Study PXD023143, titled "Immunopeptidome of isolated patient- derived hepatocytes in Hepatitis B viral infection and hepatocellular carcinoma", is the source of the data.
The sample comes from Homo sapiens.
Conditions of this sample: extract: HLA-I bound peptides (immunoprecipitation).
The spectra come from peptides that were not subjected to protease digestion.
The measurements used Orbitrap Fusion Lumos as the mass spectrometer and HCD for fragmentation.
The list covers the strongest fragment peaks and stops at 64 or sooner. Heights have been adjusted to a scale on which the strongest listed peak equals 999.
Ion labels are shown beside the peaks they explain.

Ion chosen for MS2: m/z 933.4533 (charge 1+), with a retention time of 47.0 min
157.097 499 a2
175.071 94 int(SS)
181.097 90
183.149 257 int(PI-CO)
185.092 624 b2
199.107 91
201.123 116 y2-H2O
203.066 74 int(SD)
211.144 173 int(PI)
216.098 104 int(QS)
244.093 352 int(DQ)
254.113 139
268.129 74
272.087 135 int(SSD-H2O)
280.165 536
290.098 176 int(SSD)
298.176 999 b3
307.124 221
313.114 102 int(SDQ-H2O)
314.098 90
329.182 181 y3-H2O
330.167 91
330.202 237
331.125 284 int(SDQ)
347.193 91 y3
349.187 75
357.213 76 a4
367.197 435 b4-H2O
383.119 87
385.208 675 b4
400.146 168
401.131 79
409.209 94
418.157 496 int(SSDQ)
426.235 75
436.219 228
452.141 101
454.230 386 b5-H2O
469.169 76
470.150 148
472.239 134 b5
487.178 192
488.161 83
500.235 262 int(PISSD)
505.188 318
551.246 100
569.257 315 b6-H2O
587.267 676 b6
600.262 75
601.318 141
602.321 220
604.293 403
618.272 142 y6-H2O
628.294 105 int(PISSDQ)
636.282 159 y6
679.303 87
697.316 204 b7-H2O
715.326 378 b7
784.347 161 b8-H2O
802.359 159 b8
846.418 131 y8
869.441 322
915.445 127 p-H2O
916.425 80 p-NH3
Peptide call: SPISSDQSL
Probability: 0.99
Monoisotopic mass: 932.4451 Da; Mass error: +1.0 ppm; Backbone bonds with an ion: 8 of 8; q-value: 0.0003; Species: Homo sapiens; Observed mass: 932.446 Da